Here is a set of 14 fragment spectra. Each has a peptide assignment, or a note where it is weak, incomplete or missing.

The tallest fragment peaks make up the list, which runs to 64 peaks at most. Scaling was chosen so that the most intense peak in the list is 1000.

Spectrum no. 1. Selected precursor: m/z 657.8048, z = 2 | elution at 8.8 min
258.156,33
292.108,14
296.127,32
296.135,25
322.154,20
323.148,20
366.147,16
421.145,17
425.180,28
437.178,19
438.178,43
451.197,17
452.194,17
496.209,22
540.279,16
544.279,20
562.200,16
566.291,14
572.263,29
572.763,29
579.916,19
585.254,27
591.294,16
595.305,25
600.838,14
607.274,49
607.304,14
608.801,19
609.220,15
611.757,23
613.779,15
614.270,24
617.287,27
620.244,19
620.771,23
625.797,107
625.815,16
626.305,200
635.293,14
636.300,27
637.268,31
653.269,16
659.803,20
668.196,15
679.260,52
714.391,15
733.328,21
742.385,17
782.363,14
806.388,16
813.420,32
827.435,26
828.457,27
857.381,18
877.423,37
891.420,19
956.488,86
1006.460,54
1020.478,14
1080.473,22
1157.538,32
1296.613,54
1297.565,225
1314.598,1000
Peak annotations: y2 +M(+15.99)R (322.154) | y3 +D (437.178) | y6 +QIQ (806.388) | y7 +A (877.423) | y8 +E (1006.460) | y9++ +H (572.263) | b3 +(+57.02)-NHE (438.178) | b5 +AQ (637.268) | y2-CH4SO (258.156) | y6-CH4SO (742.385) | y7-CH4SO (813.420) | b2-NH3 (292.108) | b3-NH3 (421.145) | b5-NH3 (620.244) | b6-NH3 (733.328) | parent-CH4SO++ (625.797) | y9++ 13C (572.763)
Candidate sequences:
#1 (+57.02)-NHEAQIQDM(+15.99)R: long shot, 30%
#2 NH(+57.02)EAQIQDM(+15.99)R: long shot, 5%

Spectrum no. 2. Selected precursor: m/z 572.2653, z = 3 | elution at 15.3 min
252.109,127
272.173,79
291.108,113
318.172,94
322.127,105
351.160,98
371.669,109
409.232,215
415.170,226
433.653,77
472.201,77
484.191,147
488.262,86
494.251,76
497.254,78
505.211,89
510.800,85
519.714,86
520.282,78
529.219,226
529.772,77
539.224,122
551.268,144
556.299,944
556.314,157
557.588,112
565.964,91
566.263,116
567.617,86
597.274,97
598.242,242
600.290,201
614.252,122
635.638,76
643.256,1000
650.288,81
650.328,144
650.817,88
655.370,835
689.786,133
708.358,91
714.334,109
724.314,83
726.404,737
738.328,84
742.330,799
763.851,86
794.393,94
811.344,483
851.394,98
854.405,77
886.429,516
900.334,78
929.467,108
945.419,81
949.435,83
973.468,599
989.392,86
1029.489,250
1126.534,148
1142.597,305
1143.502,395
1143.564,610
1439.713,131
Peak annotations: y2 +PR (272.173) | y3 +H (409.232) | y4 +F (556.299) | y5 +V (655.370) | y6 +A (726.404) | y7 +C(+57.02) (886.429) | y8 +S (973.468) | y11++ +NNV (650.817) | b2 +(+57.02)-GH (252.109) | b3 +Y (415.170) | b4 +N (529.219) | b5 +N (643.256) | b5++ (322.127) | b6 +V (742.330) | b6++ (371.669) | b8 +SC(+57.02) (989.392) | b6-H2O (724.314) | b7-H2O (811.344) | a6 (714.334) | parent-H2O+++ (566.263)
Candidate sequences:
#1 (+57.02)-GHYNNVSC(+57.02)AVFHPR: toss-up, 55%
#2 GH(+57.02)YNNVSC(+57.02)AVFHPR: long shot, 20%

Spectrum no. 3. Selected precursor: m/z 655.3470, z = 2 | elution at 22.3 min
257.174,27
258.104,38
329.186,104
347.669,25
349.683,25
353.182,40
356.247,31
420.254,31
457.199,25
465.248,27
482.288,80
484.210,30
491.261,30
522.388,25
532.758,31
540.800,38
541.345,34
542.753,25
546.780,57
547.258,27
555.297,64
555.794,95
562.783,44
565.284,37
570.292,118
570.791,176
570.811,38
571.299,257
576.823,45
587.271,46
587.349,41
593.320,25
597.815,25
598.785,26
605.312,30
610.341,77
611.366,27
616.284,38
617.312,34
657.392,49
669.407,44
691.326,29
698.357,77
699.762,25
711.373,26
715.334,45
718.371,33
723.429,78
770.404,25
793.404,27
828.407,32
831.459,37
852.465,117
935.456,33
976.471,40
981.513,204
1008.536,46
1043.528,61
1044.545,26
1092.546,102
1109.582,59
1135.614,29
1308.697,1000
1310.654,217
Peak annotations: y3 +H(+57.02)LR (482.288) | y4 +Q (610.341) | y5 +L (723.429) | y6 +E (852.465) | y7 +E (981.513) | y7++ (491.261) | y8 +Q (1109.582) | y8++ (555.297) | b3 +SIQ (329.186) | b5 +EE (587.271) | b7 +LQ (828.407) | y3-NH3 (465.248) | y4-NH3 (593.320) | y8-NH3 (1092.546) | y8-NH3++ (546.780)
Candidate sequences:
#1 SIQEELQH(+57.02)LR: likely, 70%

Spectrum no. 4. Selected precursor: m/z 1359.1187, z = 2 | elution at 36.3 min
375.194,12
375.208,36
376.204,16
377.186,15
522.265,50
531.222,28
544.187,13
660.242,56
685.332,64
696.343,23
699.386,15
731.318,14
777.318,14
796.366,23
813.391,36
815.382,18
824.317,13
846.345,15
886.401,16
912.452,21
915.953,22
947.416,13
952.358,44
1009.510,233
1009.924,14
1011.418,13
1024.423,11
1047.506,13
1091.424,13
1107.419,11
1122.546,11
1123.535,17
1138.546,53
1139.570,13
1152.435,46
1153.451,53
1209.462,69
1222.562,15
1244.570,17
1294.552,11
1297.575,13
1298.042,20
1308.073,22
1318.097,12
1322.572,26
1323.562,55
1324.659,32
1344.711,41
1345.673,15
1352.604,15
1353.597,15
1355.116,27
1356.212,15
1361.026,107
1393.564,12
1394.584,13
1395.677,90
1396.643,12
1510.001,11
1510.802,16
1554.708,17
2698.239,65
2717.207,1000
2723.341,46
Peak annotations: y3 +NNK (375.194) | y4 +F (522.265) | y5 +Y (685.332) | y6 +Q (813.391) | y7 +V (912.452) | y8 +P (1009.510) | y9 +E (1138.546) | y11 +AW (1395.677) | y20++ (1222.562) | b5 (660.242) | b7 +YE (952.358) | b9 +AE (1152.435) | b10 +G (1209.462) | b12 +IA (1393.564) | y6-NH3 (796.366) | parent (2717.207)
Candidate sequences:
#1 (+57.02)-SEQEEYEAEGIAWEPVQYFNNK: likely, 65%
#2 SE(+57.02)QEEYEAEGIAWEPVQYFNNK: long shot, 5%

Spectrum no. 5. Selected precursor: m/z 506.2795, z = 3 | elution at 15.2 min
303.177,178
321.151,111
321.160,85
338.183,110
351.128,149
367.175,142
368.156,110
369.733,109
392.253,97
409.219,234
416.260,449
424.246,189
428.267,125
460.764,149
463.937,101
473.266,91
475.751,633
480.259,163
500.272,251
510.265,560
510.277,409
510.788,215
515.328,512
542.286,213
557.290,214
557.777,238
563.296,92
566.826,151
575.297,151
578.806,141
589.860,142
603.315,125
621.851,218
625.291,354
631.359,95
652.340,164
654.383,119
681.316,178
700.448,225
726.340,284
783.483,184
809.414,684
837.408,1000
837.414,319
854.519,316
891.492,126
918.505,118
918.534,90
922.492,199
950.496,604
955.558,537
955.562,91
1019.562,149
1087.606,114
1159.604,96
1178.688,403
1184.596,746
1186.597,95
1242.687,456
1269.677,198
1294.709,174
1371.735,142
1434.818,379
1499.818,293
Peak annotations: y2 +QR (303.177) | y3 +I (416.260) | y4 +V (515.328) | y5 +K(+57.02) (700.448) | y6++ +M(+15.99) (424.246) | y7 +A (918.505) | y8 +T (1019.562) | y8++ (510.277) | y9++ +L (566.826) | y6-CH4SO (783.483) | y7-CH4SO (854.519) | y8-CH4SO (955.562) | y10-H2O (1242.687) | y10-H2O++ (621.851) | y11-NH3 (1371.735) | b3-H2O (367.175) | b3-NH3 (368.156) | b4-H2O (480.259) | b6-H2O (652.340) | b9-H2O++ (542.286) | parent-H2O+++ (500.272)
Candidate sequences:
#1 QQQLTAM(+15.99)K(+57.02)VIQR: toss-up, 45%
#2 QQQLTAM(+15.99)K(+57.02)VLQR: toss-up, 45%

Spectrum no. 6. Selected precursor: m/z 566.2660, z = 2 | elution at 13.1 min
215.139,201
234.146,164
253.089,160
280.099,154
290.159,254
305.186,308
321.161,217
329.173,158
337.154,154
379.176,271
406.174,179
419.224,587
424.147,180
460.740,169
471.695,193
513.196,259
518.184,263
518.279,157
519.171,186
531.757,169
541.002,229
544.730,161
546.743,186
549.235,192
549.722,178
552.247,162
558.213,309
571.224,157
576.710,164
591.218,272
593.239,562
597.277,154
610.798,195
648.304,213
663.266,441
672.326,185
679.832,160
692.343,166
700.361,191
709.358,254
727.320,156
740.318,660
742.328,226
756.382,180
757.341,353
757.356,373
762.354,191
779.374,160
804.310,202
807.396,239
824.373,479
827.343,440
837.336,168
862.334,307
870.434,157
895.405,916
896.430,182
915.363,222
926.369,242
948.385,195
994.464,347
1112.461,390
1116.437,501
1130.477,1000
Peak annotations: y2 +SK (234.146) | y3 +A (305.186) | y6 +C(+57.02)FD (727.320) | y7 +P (824.373) | y8 +A (895.405) | y9 +V (994.464) | b7 (827.343) | b3-H2O (290.159)
Candidate sequences:
#1 HVAPC(+57.02)FDASK: near certain, 99%

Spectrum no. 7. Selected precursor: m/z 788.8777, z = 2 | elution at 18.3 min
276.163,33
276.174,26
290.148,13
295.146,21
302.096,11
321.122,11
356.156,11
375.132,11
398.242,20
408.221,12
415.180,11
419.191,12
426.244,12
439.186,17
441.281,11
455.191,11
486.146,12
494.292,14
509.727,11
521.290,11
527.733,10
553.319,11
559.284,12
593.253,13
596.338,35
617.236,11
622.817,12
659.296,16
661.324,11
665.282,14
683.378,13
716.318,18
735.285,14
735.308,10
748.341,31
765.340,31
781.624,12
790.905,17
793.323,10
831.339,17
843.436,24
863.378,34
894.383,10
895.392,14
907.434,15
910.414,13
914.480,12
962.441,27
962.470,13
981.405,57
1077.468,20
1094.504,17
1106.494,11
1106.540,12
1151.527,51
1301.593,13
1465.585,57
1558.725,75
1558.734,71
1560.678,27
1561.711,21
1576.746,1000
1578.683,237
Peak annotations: y2 +TR (276.163) | y5 +DSD (593.253) | y7 +TA (765.340) | y8 +E (894.383) | y9 +S (981.405) | y10 +L (1094.504) | y11 +G (1151.527) | b7 (596.338) | b8 +S (683.378) | b14 (1301.593) | y8-NH3++ (439.186) | y10-NH3 (1077.468) | b4-H2O (295.146) | b5-H2O (408.221) | parent (1576.746)
Candidate sequences:
#1 PGGTLGLSETADSDTR: very likely, 90%

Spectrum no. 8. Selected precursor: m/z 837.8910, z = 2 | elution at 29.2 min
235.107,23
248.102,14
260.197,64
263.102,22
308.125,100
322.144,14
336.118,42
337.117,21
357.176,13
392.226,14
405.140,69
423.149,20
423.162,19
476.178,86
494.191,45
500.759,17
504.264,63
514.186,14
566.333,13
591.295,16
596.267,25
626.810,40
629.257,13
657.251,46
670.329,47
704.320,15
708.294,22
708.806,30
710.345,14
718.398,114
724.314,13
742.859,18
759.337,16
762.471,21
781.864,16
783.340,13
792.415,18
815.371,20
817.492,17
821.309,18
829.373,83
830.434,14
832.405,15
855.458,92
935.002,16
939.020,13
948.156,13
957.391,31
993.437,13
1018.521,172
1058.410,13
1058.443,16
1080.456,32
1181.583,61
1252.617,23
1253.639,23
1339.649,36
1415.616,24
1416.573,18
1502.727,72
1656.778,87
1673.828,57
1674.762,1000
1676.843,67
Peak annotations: y2 +LK (260.197) | y4 +ED (504.264) | y6 +TI (718.398) | y7 +H (855.458) | y8 +Y (1018.521) | y9 +Y (1181.583) | y9++ (591.295) | y10 +A (1252.617) | y10++ (626.810) | y11 +S (1339.649) | y11++ (670.329) | y12 +Y (1502.727) | b2 +(+57.02)-DY (336.118) | b3 +S (423.149) | b4 +A (494.191) | b5 +Y (657.251) | b8 +YHT (1058.410) | b11++ +IED (708.294) | y8-H2O++ (500.759) | y12-H2O++ (742.859) | b3-H2O (405.140) | b4-H2O (476.178) | a2 (308.125) | a5 (629.257) | parent-NH3++ (829.373) | parent (1674.762) | internal AY (235.107)
Candidate sequences:
#1 (+57.02)-DYSAYYHTIEDLK: likely, 75%
#2 D(+57.02)YSAYYHTIEDLK: long shot, 15%

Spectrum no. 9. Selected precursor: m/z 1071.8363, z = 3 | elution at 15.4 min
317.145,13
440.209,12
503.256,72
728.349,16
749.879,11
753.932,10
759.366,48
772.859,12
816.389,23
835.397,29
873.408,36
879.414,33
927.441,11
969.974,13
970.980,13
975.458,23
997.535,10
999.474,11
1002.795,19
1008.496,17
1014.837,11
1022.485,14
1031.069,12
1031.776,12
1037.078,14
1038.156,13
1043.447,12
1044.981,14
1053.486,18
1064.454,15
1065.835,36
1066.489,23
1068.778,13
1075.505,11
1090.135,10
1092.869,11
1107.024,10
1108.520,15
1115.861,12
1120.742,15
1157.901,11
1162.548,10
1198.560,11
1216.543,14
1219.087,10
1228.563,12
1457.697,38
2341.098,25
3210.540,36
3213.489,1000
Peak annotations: y5 (503.256) | y8 +PES (816.389) | y9 +G (873.408) | y15 (1457.697) | y16++ +S (772.859) | b7 (759.366) | b17++ (835.397) | b19++ +SP (927.441) | b24 (2341.098) | y22-NH3++ (999.474) | y26-H2O++ (1219.087) | b10-H2O (1053.486) | b20-NH3++ (975.458) | b24-NH3++ (1162.548) | parent-H2O+++ (1065.835) | parent (3213.489) | internal STQ (317.145)
Candidate sequences:
#1 KANSTQEPSQQPASSGASPLSASEGPESPGSSR: toss-up, 60%

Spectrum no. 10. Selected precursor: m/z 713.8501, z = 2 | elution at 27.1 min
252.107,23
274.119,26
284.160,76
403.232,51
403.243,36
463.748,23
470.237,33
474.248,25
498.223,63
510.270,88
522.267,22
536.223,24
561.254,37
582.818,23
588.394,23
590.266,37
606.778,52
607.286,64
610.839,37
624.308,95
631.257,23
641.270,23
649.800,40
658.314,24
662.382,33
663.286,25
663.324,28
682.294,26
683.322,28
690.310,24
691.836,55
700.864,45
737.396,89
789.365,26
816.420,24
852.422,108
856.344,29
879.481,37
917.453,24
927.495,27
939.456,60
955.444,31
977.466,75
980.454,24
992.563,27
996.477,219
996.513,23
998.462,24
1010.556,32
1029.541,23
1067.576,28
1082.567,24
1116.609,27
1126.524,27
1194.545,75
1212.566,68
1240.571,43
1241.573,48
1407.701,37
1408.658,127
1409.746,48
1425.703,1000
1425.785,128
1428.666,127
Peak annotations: y4 (510.270) | y5 +N (624.308) | y6 +L (737.396) | y7 +D (852.422) | y8 +S (939.456) | y8++ (470.237) | y9 +G (996.477) | y11 +S(-18.01)F (1212.566) | y11++ (606.778) | y12++ +L (663.324) | b3 +TLS(-18.01) (284.160) | b7 (690.310) | y5-NH3 (607.286) | y10-NH3 (1126.524) | y11-H2O (1194.545) | internal S(-18.01)FG (274.119)
Candidate sequences:
#1 TLS(-18.01)FGSDLNYATR: very likely, 85%

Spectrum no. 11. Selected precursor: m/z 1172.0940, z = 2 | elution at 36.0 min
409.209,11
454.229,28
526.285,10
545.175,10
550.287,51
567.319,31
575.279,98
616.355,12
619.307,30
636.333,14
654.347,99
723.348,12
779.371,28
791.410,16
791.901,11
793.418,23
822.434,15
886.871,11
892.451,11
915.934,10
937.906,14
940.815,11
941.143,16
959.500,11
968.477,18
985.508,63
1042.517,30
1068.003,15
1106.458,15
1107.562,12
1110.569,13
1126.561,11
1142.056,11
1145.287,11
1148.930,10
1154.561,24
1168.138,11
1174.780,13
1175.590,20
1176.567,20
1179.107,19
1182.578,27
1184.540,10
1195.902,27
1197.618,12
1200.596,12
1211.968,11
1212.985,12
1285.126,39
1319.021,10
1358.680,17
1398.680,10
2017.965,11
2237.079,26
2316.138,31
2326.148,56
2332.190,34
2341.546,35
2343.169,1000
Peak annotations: y5 (575.279) | y7 +GF (779.371) | y8 +L (892.451) | y11 +GSA (1107.562) | y14 +GPP (1358.680) | b4 (454.229) | b5 +L (567.319) | b6 +S (654.347) | b8 +PA (822.434) | b9 +Y (985.508) | b10 +G (1042.517) | b6-H2O (636.333) | parent (2343.169)
Candidate sequences:
#1 (+57.02)-GPLELSPAYGPPGSALGFPESSR: long shot, 25%
#2 GPLE(+57.02)LSPAYGPPGSALGFPESSR: long shot, 10%

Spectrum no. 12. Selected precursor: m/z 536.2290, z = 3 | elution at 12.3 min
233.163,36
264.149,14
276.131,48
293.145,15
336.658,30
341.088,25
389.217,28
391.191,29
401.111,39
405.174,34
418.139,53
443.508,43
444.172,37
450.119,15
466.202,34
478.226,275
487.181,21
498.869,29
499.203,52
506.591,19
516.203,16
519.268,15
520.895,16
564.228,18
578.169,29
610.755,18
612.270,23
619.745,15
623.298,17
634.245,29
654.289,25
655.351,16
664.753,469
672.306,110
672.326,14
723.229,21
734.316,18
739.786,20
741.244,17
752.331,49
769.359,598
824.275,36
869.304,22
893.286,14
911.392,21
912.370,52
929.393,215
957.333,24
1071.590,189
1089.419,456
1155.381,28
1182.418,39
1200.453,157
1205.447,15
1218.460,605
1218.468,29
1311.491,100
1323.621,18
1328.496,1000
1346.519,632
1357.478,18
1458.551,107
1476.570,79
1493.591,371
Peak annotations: y3 +TDR (391.191) | y4 +S (478.226) | y5 +H(+57.02) (672.306) | y5++ (336.658) | y6 +P (769.359) | y7 +C(+57.02) (929.393) | y8 +C(+57.02) (1089.419) | y9 +E (1218.460) | y10 +Q (1346.519) | y11 +F (1493.591) | b3 +LFQ (389.217) | y5-H2O (654.289) | y6-NH3 (752.331) | y7-NH3 (912.370) | y9-H2O (1200.453) | y10-H2O++ (664.753) | y11-NH3 (1476.570) | a2 (233.163) | internal FQE (405.174) | internal QEC(+57.02) (418.139) | internal QEC(+57.02)C(+57.02) (578.169)
Candidate sequences:
#1 LFQEC(+57.02)C(+57.02)PH(+57.02)STDR: very likely, 90%

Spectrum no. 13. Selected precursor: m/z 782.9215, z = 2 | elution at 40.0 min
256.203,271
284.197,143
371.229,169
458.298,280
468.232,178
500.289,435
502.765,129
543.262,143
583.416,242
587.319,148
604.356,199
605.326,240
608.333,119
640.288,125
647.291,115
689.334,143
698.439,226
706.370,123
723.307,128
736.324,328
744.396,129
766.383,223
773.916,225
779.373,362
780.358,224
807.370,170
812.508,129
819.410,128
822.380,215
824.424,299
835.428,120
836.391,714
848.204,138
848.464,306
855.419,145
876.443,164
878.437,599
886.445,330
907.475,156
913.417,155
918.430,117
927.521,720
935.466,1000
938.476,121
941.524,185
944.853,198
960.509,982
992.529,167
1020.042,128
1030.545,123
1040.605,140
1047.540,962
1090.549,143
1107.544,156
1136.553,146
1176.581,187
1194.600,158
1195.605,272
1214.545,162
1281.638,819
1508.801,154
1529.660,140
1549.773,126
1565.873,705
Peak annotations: y4 (458.298) | y8 (960.509) | y9 +S (1047.540) | y10 +F (1194.600) | y11 +S (1281.638) | b2 +(+57.02)-LL (284.197) | b3 +S (371.229) | b5 +FS (605.326) | b9 (1107.544) | y10-H2O (1176.581) | b4-H2O (500.289) | b5-H2O (587.319) | a2 (256.203) | parent-H2O++ (773.916)
Candidate sequences:
#1 (+57.02)-LLSFSPEEFPTLK: long shot, 35%

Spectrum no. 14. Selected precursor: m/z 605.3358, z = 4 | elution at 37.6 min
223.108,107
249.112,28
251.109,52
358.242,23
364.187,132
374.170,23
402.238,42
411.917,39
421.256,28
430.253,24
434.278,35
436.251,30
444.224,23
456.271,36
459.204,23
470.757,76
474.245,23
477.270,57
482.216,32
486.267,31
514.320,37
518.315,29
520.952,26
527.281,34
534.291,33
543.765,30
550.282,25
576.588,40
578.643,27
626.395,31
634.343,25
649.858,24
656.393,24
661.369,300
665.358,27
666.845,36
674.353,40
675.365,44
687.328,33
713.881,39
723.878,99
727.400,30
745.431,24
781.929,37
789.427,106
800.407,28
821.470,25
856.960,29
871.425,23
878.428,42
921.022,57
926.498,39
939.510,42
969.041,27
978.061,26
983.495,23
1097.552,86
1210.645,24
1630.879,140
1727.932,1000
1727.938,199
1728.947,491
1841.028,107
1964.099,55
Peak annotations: y5 (661.369) | y6 +Q (789.427) | y7 +H(+57.02) (983.495) | y8 +N (1097.552) | y9 +I (1210.645) | y10++ +H (674.353) | y11++ +V (723.878) | y13 +AI (1630.879) | y14 +P (1727.932) | y15 +L (1841.028) | y15++ (921.022) | y16-NH3++ (969.041) | internal LSY (364.187) | internal AIVH (421.256) | internal LSYL (477.270) | y14 13C (1728.947)
Candidate sequences:
#1 TLSYLLPAIVHINH(+57.02)QPFLER: likely, 70%

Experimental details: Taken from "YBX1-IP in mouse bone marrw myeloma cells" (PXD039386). Sample source (organism): Mus musculus. Conditions of this sample: material: bone marrow myeloma cells; treatment: immunoprecipitation with anti-YBX1 antibody; extract: YBX1 immunoprecipitate, in-gel trypsin digest. Enzymatic digestion was performed using trypsin. Spectra were acquired by CID fragmentation; the instrument was Q Exactive HF.